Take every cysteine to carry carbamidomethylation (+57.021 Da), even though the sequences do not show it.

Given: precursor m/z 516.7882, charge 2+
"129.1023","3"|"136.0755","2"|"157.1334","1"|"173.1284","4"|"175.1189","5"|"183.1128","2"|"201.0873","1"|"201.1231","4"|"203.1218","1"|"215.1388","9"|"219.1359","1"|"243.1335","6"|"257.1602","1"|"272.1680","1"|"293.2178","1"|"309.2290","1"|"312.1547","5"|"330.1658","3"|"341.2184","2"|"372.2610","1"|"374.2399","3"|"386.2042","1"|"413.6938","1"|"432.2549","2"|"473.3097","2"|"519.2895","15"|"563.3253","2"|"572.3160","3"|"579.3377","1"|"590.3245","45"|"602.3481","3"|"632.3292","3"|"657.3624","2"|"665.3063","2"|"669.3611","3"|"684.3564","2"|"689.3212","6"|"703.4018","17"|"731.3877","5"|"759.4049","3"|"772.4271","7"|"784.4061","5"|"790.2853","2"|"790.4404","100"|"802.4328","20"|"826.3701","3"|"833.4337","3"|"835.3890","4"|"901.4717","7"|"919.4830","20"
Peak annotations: y1 (175.1189), y4 (432.2549), y5 (519.2895), y6 (590.3245), y7 (703.4018), y8 (790.4404), y9 (919.4830), b2 (243.1335), b3 (330.1658), y2-17 (257.1602), y6-18 (572.3160), y8-18 (772.4271), y9-18 (901.4717), b3-18 (312.1547), a2 (215.1388), internal SI-28 (173.1284), internal SI-18 (183.1128), internal SI (201.1231)
Assignment: LESIASSAVR
Probability correct: 50%
Competing matches: LESLASSAVR (confidence 50%)
Precursor neutral mass: 1031.562 Da

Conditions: The material is from Chlamydomonas reinhardtii. The protease used was trypsin. Acquisition instrument: Q Exactive HF.